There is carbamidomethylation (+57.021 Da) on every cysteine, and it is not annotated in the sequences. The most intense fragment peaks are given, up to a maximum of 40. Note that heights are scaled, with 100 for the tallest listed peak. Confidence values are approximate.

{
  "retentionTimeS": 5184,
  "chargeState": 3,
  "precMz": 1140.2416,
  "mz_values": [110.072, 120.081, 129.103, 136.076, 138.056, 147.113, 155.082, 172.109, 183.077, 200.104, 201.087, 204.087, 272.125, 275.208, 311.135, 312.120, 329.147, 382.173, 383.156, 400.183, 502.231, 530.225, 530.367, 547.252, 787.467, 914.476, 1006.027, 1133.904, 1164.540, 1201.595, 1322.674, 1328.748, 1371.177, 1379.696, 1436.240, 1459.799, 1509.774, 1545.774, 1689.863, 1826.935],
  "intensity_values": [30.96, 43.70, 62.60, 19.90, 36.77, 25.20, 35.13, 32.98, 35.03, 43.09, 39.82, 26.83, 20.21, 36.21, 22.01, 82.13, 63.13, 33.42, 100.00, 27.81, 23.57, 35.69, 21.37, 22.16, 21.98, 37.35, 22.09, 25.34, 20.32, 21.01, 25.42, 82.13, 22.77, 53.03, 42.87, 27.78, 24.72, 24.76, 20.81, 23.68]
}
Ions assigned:
147.113,y1
275.208,y2
530.367,y5
787.467,y8
1328.748,y13
1459.799,y14
1689.863,y16
1826.935,y17
1006.027,y19++
1322.674,y24++
1379.696,y25++
1436.240,y26++
1509.774,y27++
200.104,b2
329.147,b3
400.183,b4
547.252,b5
129.103,y1-H2O
1371.177,y25-NH3++
183.077,b2-NH3
311.135,b3-H2O
312.120,b3-NH3
382.173,b4-H2O
383.156,b4-NH3
530.225,b5-NH3
172.109,a2
1133.904,precursor-H2O+++
201.087,internal-AE
272.125,internal-AEA
110.072,imm(H)
120.081,imm(F)
136.076,imm(Y)
Ranked matches:
1. QAEAFLNNQEYVLAHTEMPTTLEGAEAAIKK via the M+1 peak, probable, 90%
Chemical formula: C150H237N39O50S
Monoisotopic mass: 3416.6922 Da
Matched intensity: 84%
Backbone bonds with an ion: 15 of 30
Source protein: Spectrin beta chain, non-erythrocytic 1 (SPTBN1, Q01082)
Protein positions: 1180-1210
Organism: Homo sapiens
Neutral mass: 3417.703 Da (M+1 peak)

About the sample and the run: organism=Homo sapiens. The sample: material: bladder tissue; method: LC-MS/MS, Q Exactive HF. Protease: trypsin. Peptide fragmentation: HCD.